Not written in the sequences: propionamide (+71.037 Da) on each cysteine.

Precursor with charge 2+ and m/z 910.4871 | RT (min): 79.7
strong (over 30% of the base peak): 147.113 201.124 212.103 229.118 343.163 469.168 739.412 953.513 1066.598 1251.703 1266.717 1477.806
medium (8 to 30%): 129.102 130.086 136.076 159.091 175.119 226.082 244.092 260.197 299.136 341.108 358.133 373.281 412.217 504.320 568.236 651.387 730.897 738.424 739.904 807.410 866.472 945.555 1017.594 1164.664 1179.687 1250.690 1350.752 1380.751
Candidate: VENPNSLISQSFMLLK
Confidence in the match: 0.99
PTMs: none; Molecular formula: C81H134N20O25S; Calculated monoisotopic mass: 1818.9550 Da; Precursor mass error: +2.6 ppm; Matched intensity: 70%; Source protein: Ankyrin 3 (ANK3, A0AAA9RXF1); Protein positions: 4114-4129
Labelled peaks: y1-18 = 129.102, y1-17 = 130.086, y1 = 147.113, a2 = 201.124, int NP = 212.103, int EN-18 = 226.082, b2 = 229.118, int EN = 244.092, y2 = 260.197, int PNS = 299.136, b3 = 343.163, y3 = 373.281, int PNSL = 412.217, y4 = 504.320, y5 = 651.387, y13-17^2 = 730.897, y6 = 738.424, y13^2 = 739.412, y7 = 866.472, y8 = 953.513, y9 = 1066.598, y10 = 1179.687, y11 = 1266.717, y12 = 1380.751, y13 = 1477.806

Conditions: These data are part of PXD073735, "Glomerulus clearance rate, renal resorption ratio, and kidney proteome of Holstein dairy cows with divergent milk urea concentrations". The sample material stems from Bos taurus. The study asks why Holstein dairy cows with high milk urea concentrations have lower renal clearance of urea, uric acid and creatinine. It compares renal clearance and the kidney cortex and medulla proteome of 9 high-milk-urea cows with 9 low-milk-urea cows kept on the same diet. Sample details: strain: German Holstein; material: kidney cortex and medulla; medium: total mixed ration, 15% crude protein. Digestion: trypsin. MS used: Q Exactive HF.